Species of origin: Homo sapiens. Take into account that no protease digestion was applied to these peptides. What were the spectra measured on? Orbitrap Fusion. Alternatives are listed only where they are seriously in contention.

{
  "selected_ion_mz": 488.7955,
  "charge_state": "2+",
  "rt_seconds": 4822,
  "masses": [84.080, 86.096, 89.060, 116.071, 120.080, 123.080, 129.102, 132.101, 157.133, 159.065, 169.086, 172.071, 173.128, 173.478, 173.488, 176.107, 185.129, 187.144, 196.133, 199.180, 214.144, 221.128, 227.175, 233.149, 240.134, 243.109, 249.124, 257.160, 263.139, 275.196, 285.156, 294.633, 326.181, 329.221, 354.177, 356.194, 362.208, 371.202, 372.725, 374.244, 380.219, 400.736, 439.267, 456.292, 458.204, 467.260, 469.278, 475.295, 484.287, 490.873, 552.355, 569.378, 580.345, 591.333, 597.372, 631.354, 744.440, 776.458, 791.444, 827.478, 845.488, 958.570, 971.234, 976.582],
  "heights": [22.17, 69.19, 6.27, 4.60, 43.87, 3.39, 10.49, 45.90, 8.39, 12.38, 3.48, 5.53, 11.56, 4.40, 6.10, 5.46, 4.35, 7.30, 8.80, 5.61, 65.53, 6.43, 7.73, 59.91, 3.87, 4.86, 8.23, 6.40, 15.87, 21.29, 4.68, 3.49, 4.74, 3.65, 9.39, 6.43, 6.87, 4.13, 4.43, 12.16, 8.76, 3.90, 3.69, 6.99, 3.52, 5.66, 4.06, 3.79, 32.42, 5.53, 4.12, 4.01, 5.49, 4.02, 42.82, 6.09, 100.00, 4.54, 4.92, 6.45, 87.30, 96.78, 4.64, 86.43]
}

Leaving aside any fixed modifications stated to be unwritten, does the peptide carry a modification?
None.

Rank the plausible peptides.
KAGNILFTL
Conf.: secure, 99%

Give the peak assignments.
84.080 is immonium K-NH3; 86.096 is immonium L/I; 120.080 is immonium F; 132.101 is y1; 172.071 is int(GN); 199.180 is int(IL-CO); 221.128 is int(FT-CO); 227.175 is int(IL); 233.149 is y2; 240.134 is b3-NH3; 243.109 is int(AGN); 249.124 is int(FT); 257.160 is b3; 285.156 is int(GNI); 354.177 is b4-NH3; 356.194 is int(AGNI); 362.208 is y3-H2O; 371.202 is b4; 372.725 is b7++; 374.244 is int(ILF); 380.219 is y3; 456.292 is a5; 467.260 is b5-NH3; 475.295 is y4-H2O; 484.287 is b5; 569.378 is a6; 580.345 is b6-NH3; 597.372 is b6; 744.440 is b7; 827.478 is b8-H2O; 845.488 is b8; 976.582 is precursor

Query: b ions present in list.
b3, b4, b5, b6, b7 and b8.

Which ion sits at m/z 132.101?
That peak, m/z 132.101, is y1: the last residue (L), charge 1+.